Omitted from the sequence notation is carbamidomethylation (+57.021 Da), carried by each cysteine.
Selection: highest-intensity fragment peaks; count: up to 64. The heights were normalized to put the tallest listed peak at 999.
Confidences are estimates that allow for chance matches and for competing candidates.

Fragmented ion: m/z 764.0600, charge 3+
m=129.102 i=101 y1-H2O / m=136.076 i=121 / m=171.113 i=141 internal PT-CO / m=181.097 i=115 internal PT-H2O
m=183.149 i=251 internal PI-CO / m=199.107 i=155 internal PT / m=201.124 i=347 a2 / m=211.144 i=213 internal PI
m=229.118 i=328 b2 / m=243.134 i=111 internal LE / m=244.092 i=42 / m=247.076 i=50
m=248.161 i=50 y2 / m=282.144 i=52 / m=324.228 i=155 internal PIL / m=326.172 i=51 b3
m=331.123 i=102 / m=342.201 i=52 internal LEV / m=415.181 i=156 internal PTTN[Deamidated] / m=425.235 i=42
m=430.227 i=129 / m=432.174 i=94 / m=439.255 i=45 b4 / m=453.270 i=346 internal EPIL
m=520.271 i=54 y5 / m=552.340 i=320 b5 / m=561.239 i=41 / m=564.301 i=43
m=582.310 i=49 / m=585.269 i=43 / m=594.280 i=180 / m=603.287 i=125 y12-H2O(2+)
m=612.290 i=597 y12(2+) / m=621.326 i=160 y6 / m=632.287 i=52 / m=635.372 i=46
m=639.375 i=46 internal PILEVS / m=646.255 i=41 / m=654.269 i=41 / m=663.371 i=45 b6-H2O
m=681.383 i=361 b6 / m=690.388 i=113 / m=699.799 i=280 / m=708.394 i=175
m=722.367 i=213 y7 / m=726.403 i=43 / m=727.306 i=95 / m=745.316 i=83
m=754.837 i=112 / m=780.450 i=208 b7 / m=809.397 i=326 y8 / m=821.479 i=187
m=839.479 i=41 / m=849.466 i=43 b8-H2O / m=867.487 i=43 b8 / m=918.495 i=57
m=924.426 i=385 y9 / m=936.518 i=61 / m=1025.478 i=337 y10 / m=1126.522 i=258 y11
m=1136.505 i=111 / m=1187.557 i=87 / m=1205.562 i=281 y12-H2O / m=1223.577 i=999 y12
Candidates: {"VEPILEVSSLPTTN[Deamidated]STTNSATK": "secure"}
PTMs: deamidation on N14
Formula: C97H164N24O39
Calculated mass: 2289.1588 Da
Error: -0.3 ppm
Intensity explained: 74%
Bond coverage: 16 of 21
From protein: Plasma protease C1 inhibitor (SERPING1, P05155)
Residues: 56-77
Order not fixed by the main ion series: V1-E2, S9-L10, N18-A20, T21-K22

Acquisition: Sample origin: Homo sapiens. The spectra were recorded with HCD fragmentation.